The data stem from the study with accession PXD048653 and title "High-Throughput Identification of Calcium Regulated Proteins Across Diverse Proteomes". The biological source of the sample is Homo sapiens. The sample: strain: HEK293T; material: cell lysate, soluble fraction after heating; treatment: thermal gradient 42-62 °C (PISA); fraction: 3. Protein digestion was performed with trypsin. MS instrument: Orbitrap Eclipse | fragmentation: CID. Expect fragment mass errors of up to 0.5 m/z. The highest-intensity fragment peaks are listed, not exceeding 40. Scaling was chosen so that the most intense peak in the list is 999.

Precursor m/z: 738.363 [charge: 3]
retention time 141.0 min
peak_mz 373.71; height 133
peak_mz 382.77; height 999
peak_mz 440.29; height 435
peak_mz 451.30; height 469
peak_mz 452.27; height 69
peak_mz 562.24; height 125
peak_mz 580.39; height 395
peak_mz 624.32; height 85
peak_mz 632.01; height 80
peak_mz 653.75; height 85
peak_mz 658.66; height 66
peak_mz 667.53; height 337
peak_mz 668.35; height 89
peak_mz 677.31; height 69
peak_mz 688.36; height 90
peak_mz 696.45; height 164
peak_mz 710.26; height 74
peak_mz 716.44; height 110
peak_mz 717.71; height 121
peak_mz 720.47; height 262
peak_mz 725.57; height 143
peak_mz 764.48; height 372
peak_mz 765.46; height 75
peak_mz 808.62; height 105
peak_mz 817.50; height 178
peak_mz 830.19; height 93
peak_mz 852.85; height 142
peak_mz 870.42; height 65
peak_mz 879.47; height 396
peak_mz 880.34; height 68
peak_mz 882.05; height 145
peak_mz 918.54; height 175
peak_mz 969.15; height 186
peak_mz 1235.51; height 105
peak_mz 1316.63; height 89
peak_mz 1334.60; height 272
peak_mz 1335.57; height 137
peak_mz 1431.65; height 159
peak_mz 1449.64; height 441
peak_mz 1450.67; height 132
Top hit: EFTMAEIEHFVDPSEK[TMTpro] [99%]
Modifications: a TMTpro tag on K16 | Chemical formula: C93[13C]7H150N20[15N]2O32S | Intensity explained: 86% | Bond coverage: 11 of 15 | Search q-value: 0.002 | Protein match: Glycine--tRNA ligase (GARS1, P41250) | Location: 345-360 | Taxon: Homo sapiens | Observed mass: 2212.067 Da | Order not fixed by the main ion series: E1-F2, A5-I7, H9-F10
Peak labels:
451.30,y1
580.39,y2
667.53,y3
764.48,y4
382.77,y4 2+
879.47,y5
440.29,y5 2+
632.01,y8 2+
696.45,y9 2+
852.85,y12 2+
918.54,y13 2+
969.15,y14 2+
1235.51,b10
1334.60,b11
1449.64,b12
725.57,b12 2+
882.05,b15 2+
562.24,b5-H2O
1316.63,b11-H2O
658.66,b11-H2O 2+
1431.65,b12-H2O
716.44,b12-H2O 2+
808.62,y11-H2O 2+ or b14-H2O 2+
817.50,b14 2+ or y11 2+
452.27,y1 M+1
668.35,y3 M+1
765.46,y4 M+1
880.34,y5 M+1
1335.57,b11 M+1
1450.67,b12 M+1